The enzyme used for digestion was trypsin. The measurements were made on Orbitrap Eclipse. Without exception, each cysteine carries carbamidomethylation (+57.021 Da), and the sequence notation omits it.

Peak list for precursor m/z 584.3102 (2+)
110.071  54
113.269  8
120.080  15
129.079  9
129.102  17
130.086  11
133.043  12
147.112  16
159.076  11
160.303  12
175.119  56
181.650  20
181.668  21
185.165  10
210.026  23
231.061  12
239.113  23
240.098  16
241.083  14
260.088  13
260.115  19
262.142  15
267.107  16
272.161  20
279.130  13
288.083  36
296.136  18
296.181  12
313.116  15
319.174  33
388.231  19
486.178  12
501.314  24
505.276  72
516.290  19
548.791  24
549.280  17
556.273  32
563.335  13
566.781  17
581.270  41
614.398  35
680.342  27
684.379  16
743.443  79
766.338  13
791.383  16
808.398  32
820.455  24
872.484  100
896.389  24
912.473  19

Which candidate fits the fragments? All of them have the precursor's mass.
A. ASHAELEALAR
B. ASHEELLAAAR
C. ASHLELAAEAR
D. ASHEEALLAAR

It is B, ASHEELLAAAR.

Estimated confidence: 0.99
Fragment assignments:
175.119 y(1)
388.231 y(4)
501.314 y(5)
614.398 y(6)
743.443 y(7)
872.484 y(8)
505.276 y(9)^2+
548.791 y(10)^2+
159.076 b(2)
296.136 b(3)
110.071 immonium H
Probably mixed in: DDGAQVFDGSR (2+), giving b(2) 231.061, b(3) 288.083, y(3) 319.174, y(5) 581.270, y(6) 680.342, y(7) 808.398